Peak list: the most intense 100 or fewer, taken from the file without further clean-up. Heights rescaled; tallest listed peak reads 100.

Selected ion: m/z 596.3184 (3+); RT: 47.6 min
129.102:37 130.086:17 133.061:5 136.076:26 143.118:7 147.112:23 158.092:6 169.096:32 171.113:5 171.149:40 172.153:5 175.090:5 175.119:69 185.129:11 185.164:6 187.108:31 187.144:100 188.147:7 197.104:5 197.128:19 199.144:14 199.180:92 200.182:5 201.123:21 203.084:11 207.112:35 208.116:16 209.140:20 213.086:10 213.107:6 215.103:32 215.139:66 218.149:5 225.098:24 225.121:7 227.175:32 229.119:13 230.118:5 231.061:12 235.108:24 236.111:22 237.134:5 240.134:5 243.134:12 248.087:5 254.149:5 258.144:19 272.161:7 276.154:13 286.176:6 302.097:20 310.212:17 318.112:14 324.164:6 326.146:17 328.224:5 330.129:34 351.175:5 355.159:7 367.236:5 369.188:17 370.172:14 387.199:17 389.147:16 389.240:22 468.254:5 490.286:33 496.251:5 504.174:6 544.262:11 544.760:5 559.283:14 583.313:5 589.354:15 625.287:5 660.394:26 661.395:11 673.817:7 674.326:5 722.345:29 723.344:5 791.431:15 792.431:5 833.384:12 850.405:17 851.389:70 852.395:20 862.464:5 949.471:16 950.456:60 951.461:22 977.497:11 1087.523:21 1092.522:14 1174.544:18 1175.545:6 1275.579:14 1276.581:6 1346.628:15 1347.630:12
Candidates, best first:
1) ILTIATSHVEYATPN[+0.9840]R 0.98
Modifications: deamidation on N15
Molecular formula: C79H127N21O26
Calculated mass: 1785.9261 Da
Precursor mass error: +4.1 ppm
Bonds covered: 12 of 15
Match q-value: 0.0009
Order taken from the database: A12-T13, P14-N15
Fragment annotation:
| m/z | ion |
|---|---|
| 175.12 | y1 |
| 387.20 | y3 |
| 559.28 | y5 |
| 722.35 | y6 |
| 851.39 | y7 |
| 950.46 | y8 |
| 1087.52 | y9 |
| 544.26 | y9^2 |
| 1174.54 | y10 |
| 1275.58 | y11 |
| 1346.63 | y12 |
| 673.82 | y12^2 |
| 227.18 | b2 |
| 328.22 | b3 |
| 158.09 | y1-NH3 |
| 369.19 | y3-H2O |
| 370.17 | y3-NH3 |
| 833.38 | y7-H2O |
| 310.21 | b3-H2O |
| 199.18 | a2 |
| 286.18 | int(TIA) |
| 324.16 | int(SHV) |
| 326.15 | int(TSH) |
| 136.08 | immonium Y |
| 200.18 | a2 13C |
| 544.76 | y9^2 13C |
| 723.34 | y6 13C |
| 852.40 | y7 13C |
| 951.46 | y8 13C |
| 1175.55 | y10 13C |
| 1276.58 | y11 13C |
| 1347.63 | y12 13C |

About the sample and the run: Sample origin: Hyphomicrobium sp. MC8b. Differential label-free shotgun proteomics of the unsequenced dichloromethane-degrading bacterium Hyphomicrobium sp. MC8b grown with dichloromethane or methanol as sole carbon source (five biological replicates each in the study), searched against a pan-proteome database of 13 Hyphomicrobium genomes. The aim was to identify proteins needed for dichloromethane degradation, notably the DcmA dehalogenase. Sample conditions: strain: MC8b; material: cells; medium: mineral minimal medium; time: exponential phase; genome: PRJEB40967. Protease: trypsin. Instrument of acquisition: Q Exactive HF.